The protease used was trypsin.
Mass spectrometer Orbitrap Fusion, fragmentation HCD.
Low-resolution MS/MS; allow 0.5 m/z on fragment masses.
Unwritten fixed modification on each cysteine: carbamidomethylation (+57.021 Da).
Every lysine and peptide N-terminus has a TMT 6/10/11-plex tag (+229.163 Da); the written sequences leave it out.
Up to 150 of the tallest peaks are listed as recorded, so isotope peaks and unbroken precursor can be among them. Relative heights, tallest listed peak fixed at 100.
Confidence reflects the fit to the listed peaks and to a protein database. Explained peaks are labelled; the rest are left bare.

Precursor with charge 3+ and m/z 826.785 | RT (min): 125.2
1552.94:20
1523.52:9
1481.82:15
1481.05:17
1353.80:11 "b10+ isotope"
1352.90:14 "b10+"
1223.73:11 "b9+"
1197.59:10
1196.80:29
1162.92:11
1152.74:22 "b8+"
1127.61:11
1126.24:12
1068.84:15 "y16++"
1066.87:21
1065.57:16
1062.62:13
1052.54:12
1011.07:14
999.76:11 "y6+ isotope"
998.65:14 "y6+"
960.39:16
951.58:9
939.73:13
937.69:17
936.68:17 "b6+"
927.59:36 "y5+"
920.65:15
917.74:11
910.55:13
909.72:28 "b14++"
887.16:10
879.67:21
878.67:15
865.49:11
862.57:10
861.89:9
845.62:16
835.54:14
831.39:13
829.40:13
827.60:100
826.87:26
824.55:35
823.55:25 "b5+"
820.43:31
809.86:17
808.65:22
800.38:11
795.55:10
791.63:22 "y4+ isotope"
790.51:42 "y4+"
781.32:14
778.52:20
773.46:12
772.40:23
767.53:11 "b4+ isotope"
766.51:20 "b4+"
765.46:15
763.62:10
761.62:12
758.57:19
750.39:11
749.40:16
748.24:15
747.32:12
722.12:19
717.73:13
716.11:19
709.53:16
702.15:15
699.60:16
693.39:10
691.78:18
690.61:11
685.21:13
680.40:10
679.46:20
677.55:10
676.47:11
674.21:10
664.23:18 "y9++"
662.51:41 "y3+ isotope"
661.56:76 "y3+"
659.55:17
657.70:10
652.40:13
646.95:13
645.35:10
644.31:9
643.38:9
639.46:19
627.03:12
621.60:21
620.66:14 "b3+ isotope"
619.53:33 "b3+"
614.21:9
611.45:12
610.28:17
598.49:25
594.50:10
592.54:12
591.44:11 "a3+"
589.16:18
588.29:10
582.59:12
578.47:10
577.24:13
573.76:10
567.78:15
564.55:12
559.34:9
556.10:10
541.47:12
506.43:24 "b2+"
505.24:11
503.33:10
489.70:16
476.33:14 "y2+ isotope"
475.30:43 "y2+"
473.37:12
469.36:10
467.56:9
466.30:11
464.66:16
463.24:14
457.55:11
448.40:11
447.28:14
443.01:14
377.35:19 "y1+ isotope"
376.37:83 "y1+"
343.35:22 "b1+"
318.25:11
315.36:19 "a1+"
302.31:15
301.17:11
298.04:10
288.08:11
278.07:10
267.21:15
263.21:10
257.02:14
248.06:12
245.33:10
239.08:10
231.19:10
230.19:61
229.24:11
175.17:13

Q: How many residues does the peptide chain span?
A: Residues: 17.

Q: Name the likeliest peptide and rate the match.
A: LYLFGLESAEQAHEWVK
Estimated probability: 99%

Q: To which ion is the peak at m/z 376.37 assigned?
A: Peak at m/z 376.37, assigned y1+: the last residue (K), charge 1+.

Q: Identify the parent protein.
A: Arf-GAP with Rho-GAP domain, ANK repeat and PH domain-containing protein 1 (ARAP1, Q96P48), residues 827 to 843.

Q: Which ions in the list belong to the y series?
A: y1, y2, y3, y4, y5, y6, y9 and y16.